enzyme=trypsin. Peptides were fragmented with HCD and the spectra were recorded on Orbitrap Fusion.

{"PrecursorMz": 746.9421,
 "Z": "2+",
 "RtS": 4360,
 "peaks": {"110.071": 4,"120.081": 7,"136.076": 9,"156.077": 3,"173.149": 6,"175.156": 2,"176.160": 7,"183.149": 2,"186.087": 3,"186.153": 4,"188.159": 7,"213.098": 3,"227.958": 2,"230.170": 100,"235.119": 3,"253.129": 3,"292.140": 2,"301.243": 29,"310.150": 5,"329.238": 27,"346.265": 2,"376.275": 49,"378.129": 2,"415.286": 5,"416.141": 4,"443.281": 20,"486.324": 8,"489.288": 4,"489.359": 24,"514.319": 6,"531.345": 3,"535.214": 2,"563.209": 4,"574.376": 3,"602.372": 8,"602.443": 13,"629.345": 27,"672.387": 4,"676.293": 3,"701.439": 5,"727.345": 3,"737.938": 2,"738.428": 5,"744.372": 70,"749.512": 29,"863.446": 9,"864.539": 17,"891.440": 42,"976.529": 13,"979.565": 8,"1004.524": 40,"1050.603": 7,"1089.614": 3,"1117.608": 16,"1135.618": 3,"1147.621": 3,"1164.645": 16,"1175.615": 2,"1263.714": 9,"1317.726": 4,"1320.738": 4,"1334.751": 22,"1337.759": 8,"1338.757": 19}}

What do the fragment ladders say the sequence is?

A neutral mass of 1491.870 Da follows from the precursor at m/z 746.9421 with charge 2+.

y series, read from the C-terminus, starting from water plus a proton (19.018):
y1 376.275: +357.257 = K(+229.16)
y2 489.359: +113.084 = L/I
y3 602.443: +113.084 = L/I
y4 749.512: +147.069 = F
y5 864.539: +115.027 = D
y6 979.565: +115.026 = D
y7 1050.603: +71.038 = A
y8 1164.645: +114.042 = N
From the end of the y ladder to the whole peptide (MH+): 328.23 = V with the terminal +229.16

b fragments, read from the N-terminus, starting with one proton (1.007):
b1 329.238: +328.231 = V with the terminal +229.16
b2 443.281: +114.043 = N
b3 514.319: +71.038 = A
b4 629.345: +115.026 = D
b5 744.372: +115.027 = D
b6 891.440: +147.068 = F
b7 1004.524: +113.084 = L/I
b8 1117.608: +113.084 = L/I
Taking water and the last b ion from MH+ leaves 357.26 = K(+229.16)

[TMT6plex]-VNADDFLIK[TMT6plex], calculated mass 1491.870 Da, is the peptide that was matched. The steps do not tell L from I, so the letters chosen there are not shown by the ladders.

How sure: very high
Marked peaks:
120.081 → F immonium
186.087 → int(NA)
230.170 → cleaved tag
301.243 → a1
329.238 → b1
376.275 → y1
378.129 → int(DDF)
415.286 → a2
416.141 → int(NADD)
443.281 → b2
486.324 → a3
489.359 → y2
514.319 → b3
602.443 → y3
629.345 → b4
727.345 → b5-NH3
737.938 → parent-H2O²⁺
738.428 → parent-NH3²⁺
744.372 → b5
749.512 → y4
863.446 → a6
864.539 → y5
891.440 → b6
976.529 → a7
979.565 → y6
1004.524 → b7
1050.603 → y7
1089.614 → a8
1117.608 → b8
1147.621 → y8-NH3
1164.645 → y8